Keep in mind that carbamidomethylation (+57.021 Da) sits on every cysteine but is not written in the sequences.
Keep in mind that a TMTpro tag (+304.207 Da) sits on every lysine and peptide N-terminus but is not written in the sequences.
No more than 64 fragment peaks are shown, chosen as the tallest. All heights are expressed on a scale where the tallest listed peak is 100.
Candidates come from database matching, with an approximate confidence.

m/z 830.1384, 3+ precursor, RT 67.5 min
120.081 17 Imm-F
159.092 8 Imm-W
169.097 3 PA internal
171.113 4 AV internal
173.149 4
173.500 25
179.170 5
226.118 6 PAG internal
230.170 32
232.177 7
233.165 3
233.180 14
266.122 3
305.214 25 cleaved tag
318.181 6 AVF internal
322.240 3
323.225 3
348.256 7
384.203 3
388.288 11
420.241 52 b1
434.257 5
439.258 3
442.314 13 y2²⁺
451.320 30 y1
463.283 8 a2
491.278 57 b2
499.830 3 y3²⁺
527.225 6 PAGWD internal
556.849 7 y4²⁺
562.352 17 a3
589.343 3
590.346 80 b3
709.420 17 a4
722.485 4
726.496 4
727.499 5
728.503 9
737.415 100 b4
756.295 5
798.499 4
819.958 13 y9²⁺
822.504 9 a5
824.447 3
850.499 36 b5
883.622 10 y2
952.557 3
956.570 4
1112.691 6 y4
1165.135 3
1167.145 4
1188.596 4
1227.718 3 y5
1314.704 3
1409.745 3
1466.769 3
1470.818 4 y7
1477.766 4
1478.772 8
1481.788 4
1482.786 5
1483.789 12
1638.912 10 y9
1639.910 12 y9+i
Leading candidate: DAVFIPAGWDNDKK [99%]
Mods: only the fixed ones
Elemental formula: C96[13C]21H181N21[15N]6O31
Theoretical neutral mass: 2487.3943 Da
Matched intensity: 72%
Bond coverage: 11 of 13
Source protein: Cytoplasmic dynein 1 light intermediate chain 1 (Dync1li1, Q9QXU8)
Location: 319-332
Species: Rattus norvegicus
Precursor neutral mass: 2487.393 Da
Order not shown by the fragments: P6-A7, G8-W9

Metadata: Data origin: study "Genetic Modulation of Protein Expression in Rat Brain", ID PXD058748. Sample source (organism): Rattus norvegicus. Sample conditions: material: whole brain. Proteins were subjected to digestion with trypsin. Instrument: Orbitrap Fusion; fragmentation: HCD.